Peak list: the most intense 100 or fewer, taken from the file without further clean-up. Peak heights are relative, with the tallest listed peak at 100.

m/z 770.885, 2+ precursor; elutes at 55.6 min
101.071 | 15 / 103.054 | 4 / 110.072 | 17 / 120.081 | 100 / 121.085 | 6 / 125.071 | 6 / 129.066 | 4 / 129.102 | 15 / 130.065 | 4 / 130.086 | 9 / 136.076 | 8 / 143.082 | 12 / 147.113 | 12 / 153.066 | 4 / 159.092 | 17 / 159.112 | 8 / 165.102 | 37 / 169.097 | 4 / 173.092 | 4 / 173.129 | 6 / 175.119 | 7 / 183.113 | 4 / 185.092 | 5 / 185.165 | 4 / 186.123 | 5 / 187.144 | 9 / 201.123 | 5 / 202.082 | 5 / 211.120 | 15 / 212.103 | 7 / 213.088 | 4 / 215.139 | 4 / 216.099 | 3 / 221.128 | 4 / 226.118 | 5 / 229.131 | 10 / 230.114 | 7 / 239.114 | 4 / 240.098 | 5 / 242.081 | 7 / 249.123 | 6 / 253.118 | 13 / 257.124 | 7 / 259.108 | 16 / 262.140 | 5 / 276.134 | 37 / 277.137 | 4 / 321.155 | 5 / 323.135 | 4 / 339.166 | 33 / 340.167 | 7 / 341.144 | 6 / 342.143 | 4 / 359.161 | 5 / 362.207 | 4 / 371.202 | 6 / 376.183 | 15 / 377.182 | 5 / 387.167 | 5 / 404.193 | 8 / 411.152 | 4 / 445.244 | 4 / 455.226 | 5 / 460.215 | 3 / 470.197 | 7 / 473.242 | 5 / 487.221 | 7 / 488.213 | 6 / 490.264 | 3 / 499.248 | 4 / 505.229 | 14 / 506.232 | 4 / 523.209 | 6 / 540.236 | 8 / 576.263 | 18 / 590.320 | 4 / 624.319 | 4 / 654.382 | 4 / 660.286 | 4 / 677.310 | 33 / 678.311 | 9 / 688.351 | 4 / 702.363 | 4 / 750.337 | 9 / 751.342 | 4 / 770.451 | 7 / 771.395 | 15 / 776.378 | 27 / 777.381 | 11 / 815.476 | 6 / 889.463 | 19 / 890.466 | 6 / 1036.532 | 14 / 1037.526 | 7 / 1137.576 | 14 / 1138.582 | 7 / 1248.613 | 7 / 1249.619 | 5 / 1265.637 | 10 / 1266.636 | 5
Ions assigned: 101.071 [imm. Q], 120.081 [imm. F], 121.085 [imm. F isotope], 129.102 [y1-H2O], 130.086 [y1-NH3], 147.113 [y1], 173.092 [internal TA], 173.129 [internal VT-CO], 183.113 [internal VT-H2O], 201.123 [internal VT], 212.103 [internal QT-H2O], 221.128 [internal TF-CO], 229.131 [internal QQ-CO], 230.114 [internal QT], 249.123 [internal TF], 257.124 [internal QQ], 259.108 [b2-NH3], 262.140 [y2], 276.134 [b2], 277.137 [b2 isotope], 362.207 [internal TFI], 376.183 [y3], 377.182 [internal QTF], 387.167 [b3-NH3], 404.193 [b3], 488.213 [b4-NH3], 490.264 [internal QTFI], 505.229 [y4], 506.232 [y4 isotope], 576.263 [y5], 624.319 [y11-H2O++], 660.286 [y6-NH3], 677.310 [y6], 678.311 [y6 isotope], 688.351 [y12-H2O++], 776.378 [y7], 777.381 [y7 isotope], 889.463 [y8], 890.466 [y8 isotope], 1137.576 [y10], 1138.582 [y10 isotope], 1248.613 [y11-NH3], 1249.619 [y11-NH3 isotope], 1265.637 [y11], 1266.636 [y11 isotope]
Plausible peptides: {"FQQTFIVTAENDK": "99%"}
Modifications: none | Bonds covered: 10 of 12 | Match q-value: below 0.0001 | Protein's organism: Drosophila melanogaster | Precursor neutral mass: 1539.755 Da

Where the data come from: Taxon: Drosophila melanogaster. Enzymatic digestion was performed using trypsin. Instrument and fragmentation method: Q Exactive, HCD.